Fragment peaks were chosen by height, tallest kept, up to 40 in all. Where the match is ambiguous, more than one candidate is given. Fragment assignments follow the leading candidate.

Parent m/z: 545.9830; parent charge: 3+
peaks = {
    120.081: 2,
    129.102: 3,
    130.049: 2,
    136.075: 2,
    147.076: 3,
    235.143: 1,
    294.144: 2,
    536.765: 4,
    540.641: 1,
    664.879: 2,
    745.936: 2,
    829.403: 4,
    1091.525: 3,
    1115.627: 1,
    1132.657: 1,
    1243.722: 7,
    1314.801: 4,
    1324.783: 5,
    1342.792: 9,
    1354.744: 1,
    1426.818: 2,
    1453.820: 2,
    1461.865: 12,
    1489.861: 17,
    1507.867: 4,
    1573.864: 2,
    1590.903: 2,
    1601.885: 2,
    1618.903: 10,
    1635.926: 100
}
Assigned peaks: 147.076 is y1 +Q, 294.144 is y2 +F, 1115.627 is b9, 1243.722 is b10 +K, 1342.792 is b11 +V, 1489.861 is b12 +F, 130.049 is y1-NH3, 1324.783 is b11-H2O, 1314.801 is a11, 1461.865 is a12, 1635.926 is p, 120.081 is imm. F
Best match: KFTRSRIPEKVFQ
Confidence in the match: 90%
Modifications: none
Chemical formula: C75H122N22O19
Calculated mass: 1634.9257 Da
Source protein: Large ribosomal subunit protein uL30m (MRPL30, Q8TCC3)
Residues the ladder does not order: K1-E9

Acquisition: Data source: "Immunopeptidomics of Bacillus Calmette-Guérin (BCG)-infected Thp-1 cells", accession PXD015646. Sample details: organism: Homo sapiens infected with Mycobacterium bovis BCG; strain: THP-1; material: macrophage-like cells (PMA-differentiated); treatment: infection with BCG-GFP; extract: HLA class I-bound peptides (W6/32 immunoprecipitation); fraction: pooled odd HPLC fractions. The spectra come from peptides that were not subjected to protease digestion. Acquisition instrument: Orbitrap Fusion Lumos.